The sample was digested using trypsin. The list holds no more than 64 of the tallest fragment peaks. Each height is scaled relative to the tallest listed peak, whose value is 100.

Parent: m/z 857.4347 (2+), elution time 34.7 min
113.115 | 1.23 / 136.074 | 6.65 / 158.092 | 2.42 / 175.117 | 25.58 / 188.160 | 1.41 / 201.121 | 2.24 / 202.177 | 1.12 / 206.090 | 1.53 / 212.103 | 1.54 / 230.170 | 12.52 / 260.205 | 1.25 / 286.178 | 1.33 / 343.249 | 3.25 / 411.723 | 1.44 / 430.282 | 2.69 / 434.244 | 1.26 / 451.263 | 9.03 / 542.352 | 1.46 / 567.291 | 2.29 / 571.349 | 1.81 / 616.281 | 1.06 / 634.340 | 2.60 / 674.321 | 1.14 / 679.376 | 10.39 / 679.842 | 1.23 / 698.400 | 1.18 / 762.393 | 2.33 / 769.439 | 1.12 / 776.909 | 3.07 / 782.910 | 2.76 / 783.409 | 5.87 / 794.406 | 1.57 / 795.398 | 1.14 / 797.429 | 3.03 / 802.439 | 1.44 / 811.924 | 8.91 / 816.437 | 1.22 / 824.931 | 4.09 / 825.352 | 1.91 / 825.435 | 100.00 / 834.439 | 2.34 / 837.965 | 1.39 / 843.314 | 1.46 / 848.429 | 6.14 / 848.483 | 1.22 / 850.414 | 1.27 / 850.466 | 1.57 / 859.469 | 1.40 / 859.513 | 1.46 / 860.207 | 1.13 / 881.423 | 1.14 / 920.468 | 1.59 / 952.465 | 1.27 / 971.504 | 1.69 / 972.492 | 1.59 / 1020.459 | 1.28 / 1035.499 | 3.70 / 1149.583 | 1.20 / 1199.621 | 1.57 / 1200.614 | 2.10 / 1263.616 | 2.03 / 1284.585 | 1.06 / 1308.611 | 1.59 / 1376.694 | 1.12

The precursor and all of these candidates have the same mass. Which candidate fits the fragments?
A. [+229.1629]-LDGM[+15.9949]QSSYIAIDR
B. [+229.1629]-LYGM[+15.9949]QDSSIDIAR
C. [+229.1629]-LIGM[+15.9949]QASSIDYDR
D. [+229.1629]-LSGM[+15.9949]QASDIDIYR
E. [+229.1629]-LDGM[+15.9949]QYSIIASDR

Option D, [+229.1629]-LSGM[+15.9949]QASDIDIYR. Matched b and y ions by option: 2 for A, 2 for B, 2 for C, 15 for D and 2 for E.

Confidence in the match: 0.99
Peak assignments:
y1 175.117
y3 451.263
y5 679.376
y6 794.406
y7 881.423
y8 952.465
y11 1284.585
b1 343.249
b2 430.282
b4 634.340
b5 762.393
b7 920.468
b8 1035.499
b10 1263.616
b11 1376.694
y1-17 158.092
y3-17 434.244
b5-64 698.400
b6-64 769.439
p-64(2+) 825.435
p-18(2+) 848.429
Y immonium 136.074
cleaved tag 230.170